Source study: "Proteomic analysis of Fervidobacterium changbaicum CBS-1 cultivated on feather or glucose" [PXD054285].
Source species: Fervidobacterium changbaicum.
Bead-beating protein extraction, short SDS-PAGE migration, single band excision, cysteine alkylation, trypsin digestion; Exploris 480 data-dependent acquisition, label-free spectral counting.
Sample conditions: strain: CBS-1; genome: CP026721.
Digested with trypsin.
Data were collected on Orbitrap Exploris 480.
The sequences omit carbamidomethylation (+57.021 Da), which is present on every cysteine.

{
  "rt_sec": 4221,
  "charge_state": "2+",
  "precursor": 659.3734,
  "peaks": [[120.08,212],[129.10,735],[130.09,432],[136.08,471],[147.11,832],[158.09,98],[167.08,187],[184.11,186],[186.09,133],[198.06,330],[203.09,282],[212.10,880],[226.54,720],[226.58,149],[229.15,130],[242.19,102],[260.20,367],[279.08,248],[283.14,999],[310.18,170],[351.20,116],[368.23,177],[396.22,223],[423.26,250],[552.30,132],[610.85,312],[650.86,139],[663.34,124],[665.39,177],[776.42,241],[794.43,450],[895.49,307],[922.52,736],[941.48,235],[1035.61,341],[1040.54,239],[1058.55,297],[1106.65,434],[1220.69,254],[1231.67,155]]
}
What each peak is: 129.10: y1-18; 130.09: y1-17; 136.08: imm Y; 147.11: y1; 158.09: int(NA-28); 184.11: a2; 186.09: int(NA); 212.10: b2; 242.19: y2-18; 260.20: y2; 283.14: b3; 396.22: b4; 423.26: y3; 552.30: y4; 610.85: y10^2; 650.86: precursor-17^2; 665.39: y5; 776.42: y6-18; 794.43: y6; 895.49: b8; 922.52: y7; 1035.61: y8; 1040.54: b9-18; 1058.55: b9; 1106.65: y9; 1220.69: y10
Possible sequences:
1) PNALKELEYLK | 0.99
Elemental formula: C61H100N14O18
Calculated monoisotopic mass: 1316.7340 Da
Precursor mass error: -1.3 ppm
Share of listed intensity explained: 75%
Bond coverage: 10 of 10
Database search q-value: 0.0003
Observed mass: 1316.732 Da
Termini: one end was not made by the enzyme